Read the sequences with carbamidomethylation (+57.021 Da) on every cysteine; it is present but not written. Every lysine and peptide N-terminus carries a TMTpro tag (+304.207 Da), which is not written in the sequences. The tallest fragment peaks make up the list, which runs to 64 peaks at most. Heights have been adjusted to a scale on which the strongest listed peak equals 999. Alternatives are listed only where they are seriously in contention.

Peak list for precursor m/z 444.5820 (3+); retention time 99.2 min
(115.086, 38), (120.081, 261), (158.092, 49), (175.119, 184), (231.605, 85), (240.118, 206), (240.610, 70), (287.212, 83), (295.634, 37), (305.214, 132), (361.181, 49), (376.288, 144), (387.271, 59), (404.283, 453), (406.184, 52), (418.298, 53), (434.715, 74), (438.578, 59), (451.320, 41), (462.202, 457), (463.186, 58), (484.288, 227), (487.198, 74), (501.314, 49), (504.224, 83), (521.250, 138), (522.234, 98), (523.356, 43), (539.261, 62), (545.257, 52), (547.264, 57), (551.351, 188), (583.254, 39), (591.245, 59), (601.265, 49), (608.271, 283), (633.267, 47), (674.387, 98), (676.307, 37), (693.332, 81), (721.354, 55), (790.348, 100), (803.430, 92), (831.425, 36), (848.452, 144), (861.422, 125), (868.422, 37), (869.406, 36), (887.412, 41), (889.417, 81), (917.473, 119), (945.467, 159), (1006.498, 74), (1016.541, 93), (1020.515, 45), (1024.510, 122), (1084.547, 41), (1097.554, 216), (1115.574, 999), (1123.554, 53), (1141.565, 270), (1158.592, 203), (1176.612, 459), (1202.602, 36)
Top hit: VFLENVIR plus a calcium ion in place of two protons (+37.947 Da), site not determined
Posterior probability: 90%
Competing matches: -
Observed mass: 1330.724 Da
Fragment matches: 175.12 y(1) +R, 387.27 y(3) +VI, 501.31 y(4) +N, 404.28 b(1) +V, 551.35 b(2) +F, 831.43 b(4) +LE(ca), 945.47 b(5) +N, 158.09 y(1)-NH3, 484.29 y(4)-NH3, 376.29 a(1), 523.36 a(2), 803.43 a(4), 917.47 a(5), 438.58 precursor-H2O(3+), 120.08 F immonium, 305.21 whole tag

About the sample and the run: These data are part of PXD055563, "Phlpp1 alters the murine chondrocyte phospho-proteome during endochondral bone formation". Organism: Mus musculus. The study asks whether the phosphatases Phlpp1 and Phlpp2 regulate endochondral ossification and how their loss changes chondrocyte signaling. Chondrocytes from wild type, Phlpp1-/-, Phlpp2-/- and Phlpp1/2 double knockout mice were profiled by TMTpro-multiplexed total and phospho-proteomics, alongside transcriptomics. Experimental condition: material: chondrocytes; extract: total protein (unenriched); fraction: 03. Proteins were cut into peptides with trypsin. The peptides were measured on Orbitrap Fusion Lumos.